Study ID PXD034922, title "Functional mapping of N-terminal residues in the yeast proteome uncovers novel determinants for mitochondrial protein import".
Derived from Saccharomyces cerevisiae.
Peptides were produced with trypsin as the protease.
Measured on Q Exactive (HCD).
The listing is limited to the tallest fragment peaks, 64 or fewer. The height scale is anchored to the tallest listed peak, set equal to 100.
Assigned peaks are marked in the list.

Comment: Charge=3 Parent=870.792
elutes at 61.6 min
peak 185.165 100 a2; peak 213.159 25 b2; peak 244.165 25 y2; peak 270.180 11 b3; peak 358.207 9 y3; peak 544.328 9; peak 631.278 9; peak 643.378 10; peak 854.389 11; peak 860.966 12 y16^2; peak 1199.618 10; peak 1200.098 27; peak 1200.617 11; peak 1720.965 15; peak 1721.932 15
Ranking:
#1 VIGYDENVPHAEGFQSGILLINPK 0.60
#2 none of these 0.40